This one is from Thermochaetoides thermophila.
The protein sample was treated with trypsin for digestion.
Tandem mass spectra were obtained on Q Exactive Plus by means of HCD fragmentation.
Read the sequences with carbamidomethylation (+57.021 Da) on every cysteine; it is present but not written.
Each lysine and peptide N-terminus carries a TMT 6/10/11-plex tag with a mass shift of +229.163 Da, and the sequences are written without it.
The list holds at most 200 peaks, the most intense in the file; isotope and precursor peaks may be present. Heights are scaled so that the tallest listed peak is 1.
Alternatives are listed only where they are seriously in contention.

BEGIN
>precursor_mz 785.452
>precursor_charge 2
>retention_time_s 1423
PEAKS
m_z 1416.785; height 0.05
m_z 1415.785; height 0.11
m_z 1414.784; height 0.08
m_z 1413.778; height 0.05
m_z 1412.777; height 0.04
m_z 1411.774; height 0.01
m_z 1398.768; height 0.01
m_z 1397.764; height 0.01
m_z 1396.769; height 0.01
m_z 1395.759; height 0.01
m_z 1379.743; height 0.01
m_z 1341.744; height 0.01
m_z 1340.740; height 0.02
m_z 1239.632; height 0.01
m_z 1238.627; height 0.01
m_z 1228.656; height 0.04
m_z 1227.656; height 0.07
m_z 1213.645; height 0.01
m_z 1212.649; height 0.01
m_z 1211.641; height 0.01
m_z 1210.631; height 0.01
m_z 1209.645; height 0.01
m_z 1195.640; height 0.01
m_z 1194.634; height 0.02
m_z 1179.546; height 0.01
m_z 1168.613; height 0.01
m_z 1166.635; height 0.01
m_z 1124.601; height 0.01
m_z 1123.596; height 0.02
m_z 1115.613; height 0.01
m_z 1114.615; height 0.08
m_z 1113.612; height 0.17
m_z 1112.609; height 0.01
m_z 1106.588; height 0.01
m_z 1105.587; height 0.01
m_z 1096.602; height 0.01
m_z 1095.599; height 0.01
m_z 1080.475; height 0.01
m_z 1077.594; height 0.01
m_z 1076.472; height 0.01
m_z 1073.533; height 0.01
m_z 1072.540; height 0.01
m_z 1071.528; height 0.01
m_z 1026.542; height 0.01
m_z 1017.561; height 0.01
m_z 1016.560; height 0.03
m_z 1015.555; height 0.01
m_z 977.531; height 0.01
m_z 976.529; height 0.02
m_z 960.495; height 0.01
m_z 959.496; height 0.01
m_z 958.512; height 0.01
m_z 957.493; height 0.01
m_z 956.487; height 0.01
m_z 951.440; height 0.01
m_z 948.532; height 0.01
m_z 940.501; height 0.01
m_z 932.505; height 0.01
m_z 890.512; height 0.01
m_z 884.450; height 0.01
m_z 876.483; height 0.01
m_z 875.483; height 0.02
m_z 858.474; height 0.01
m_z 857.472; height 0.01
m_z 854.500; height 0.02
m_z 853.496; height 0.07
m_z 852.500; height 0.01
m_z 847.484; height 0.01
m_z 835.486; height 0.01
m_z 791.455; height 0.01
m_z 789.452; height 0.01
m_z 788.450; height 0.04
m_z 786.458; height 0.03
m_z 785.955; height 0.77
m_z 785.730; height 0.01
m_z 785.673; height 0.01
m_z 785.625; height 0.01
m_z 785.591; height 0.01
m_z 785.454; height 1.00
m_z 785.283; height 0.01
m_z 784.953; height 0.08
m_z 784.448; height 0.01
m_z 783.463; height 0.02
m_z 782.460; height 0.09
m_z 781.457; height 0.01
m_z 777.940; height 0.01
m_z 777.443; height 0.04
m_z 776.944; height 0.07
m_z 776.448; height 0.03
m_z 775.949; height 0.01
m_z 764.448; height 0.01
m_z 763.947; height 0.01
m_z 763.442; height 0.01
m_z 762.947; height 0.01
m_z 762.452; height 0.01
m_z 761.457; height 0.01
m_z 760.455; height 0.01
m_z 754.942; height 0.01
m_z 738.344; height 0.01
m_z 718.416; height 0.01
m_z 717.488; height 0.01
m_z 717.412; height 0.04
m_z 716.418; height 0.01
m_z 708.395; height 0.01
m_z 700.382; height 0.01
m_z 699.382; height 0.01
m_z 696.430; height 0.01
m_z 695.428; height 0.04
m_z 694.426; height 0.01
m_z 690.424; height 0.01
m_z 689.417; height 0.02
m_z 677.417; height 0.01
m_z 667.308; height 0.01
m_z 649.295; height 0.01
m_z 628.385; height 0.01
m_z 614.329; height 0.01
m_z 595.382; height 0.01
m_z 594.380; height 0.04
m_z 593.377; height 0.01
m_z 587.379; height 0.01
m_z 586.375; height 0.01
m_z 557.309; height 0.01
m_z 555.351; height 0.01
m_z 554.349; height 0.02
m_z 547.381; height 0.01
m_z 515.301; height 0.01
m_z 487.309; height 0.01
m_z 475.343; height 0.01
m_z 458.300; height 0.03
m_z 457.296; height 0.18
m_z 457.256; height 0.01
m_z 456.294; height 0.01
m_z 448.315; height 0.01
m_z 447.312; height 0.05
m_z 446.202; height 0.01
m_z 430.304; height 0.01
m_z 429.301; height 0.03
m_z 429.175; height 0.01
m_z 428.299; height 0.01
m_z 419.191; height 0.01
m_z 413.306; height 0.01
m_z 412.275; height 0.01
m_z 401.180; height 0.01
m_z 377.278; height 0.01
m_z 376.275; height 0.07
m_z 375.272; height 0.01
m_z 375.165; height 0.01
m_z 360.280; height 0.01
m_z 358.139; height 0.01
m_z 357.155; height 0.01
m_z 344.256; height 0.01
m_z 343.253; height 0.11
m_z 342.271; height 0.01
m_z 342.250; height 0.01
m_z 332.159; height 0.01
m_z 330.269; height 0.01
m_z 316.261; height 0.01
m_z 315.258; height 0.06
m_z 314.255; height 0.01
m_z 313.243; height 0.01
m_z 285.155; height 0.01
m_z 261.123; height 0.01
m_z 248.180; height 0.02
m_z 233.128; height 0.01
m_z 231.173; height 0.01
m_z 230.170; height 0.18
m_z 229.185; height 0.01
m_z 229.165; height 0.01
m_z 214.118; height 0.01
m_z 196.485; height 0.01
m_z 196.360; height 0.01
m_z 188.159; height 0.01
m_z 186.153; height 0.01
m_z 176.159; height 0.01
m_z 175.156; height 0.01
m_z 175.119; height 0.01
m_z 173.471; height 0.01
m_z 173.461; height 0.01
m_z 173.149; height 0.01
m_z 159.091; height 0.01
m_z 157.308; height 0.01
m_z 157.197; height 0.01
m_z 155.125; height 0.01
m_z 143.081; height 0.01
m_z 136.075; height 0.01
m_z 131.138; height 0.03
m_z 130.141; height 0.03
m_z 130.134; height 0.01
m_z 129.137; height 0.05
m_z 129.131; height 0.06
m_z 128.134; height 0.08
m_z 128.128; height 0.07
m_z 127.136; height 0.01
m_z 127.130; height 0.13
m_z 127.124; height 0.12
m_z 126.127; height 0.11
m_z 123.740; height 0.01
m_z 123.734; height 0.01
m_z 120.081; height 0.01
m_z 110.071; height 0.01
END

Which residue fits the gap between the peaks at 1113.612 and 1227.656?
Difference 114.044, in line with asparagine (N) (residue mass 114.043).

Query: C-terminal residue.
Residue: lysine (K).

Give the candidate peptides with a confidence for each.
LNPYASTFAK
P(correct): 99%
Alternatives: none

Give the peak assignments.
  120.081 F immonium
  126.127 tag reporter
  127.124 tag reporter
  127.130 tag reporter
  127.136 tag reporter
  128.128 tag reporter
  128.134 tag reporter
  129.131 tag reporter
  129.137 tag reporter
  130.134 tag reporter
  130.141 tag reporter
  131.138 tag reporter
  136.075 Y immonium
  230.170 tag ion
  231.173 tag ion iso1
  233.128 PY-CO internal
  261.123 PY internal
  315.258 a1
  316.261 a1 iso1
  332.159 PYA internal
  343.253 b1
  344.256 b1 iso1
  375.165 NPY internal
  376.275 y1
  377.278 y1 iso1
  419.191 PYAS internal
  429.301 a2
  430.304 a2 iso1
  446.202 NPYA internal
  447.312 y2
  448.315 y2 iso1
  457.296 b2
  458.300 b2 iso1
  554.349 b3
  555.351 b3 iso1
  557.309 y8^2
  594.380 y3
  595.382 y3 iso1
  614.329 y9^2
  667.308 PYASTF internal
  677.417 y4-H2O
  689.417 a4
  690.424 a4 iso1
  695.428 y4
  696.430 y4 iso1
  700.382 b4-NH3
  717.412 b4
  718.416 b4 iso1
  760.455 a5
  761.457 a5 iso1
  776.448 precursor-H2O^2
  776.944 precursor-NH3^2
  777.443 precursor-NH3^2 iso1
  777.940 precursor-NH3^2 iso2
  782.460 y5
  783.463 y5 iso1
  785.454 precursor^2
  788.450 b5
  789.452 b5 iso1
  835.486 y6-H2O
  847.484 a6
  853.496 y6
  854.500 y6 iso1
  857.472 b6-H2O
  858.474 b6-H2O iso1
  875.483 b6
  876.483 b6 iso1
  948.532 a7
  958.512 b7-H2O
  959.496 b7-NH3
  960.495 b7-NH3 iso1
  976.529 b7
  977.531 b7 iso1
  1016.560 y7
  1017.561 y7 iso1
  1095.599 y8-H2O
  1096.602 y8-H2O iso1
  1105.587 b8-H2O
  1106.588 b8-H2O iso1
  1113.612 y8
  1114.615 y8 iso1
  1115.613 y8 iso2
  1123.596 b8
  1124.601 b8 iso1
  1166.635 a9
  1194.634 b9
  1195.640 b9 iso1
  1209.645 y9-H2O
  1210.631 y9-NH3
  1211.641 y9-NH3 iso1
  1227.656 y9
  1228.656 y9 iso1